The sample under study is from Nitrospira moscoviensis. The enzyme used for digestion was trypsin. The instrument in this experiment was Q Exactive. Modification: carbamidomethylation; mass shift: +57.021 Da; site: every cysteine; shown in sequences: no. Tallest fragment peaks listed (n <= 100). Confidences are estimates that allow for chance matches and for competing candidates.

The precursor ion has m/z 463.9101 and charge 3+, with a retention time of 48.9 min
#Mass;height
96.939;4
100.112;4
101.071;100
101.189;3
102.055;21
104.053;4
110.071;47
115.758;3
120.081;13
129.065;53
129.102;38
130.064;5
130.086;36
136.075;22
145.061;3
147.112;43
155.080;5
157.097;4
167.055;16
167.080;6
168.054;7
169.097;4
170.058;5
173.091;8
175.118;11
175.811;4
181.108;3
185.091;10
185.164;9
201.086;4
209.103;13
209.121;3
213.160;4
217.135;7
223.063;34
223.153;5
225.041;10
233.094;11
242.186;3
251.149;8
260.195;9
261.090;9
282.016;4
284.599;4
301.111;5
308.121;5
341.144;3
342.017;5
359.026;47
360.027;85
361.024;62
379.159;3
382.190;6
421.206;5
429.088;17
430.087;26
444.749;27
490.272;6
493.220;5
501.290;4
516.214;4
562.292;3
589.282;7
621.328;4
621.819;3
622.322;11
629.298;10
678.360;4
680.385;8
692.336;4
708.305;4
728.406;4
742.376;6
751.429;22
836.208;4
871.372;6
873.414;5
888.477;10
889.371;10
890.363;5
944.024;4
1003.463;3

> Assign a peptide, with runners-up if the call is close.
1) GAEMLHASGYLIK | near certain, 99%

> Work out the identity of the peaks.
101.071 a2, 102.055 Imm-E, 104.053 Imm-M, 110.071 Imm-H, 129.065 b2, 129.102 y1-H2O, 130.086 y1-NH3, 136.075 Imm-Y, 147.112 y1, 242.186 y2-H2O, 260.195 y2, 308.121 int(SGY), 379.159 int(ASGY), 382.190 int(MLH), 421.206 int(SGYL), 444.749 y8(2+), 501.290 y9(2+), 622.322 y11-H2O(2+), 680.385 y6, 751.429 y7, 888.477 y8

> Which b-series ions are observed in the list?
b2.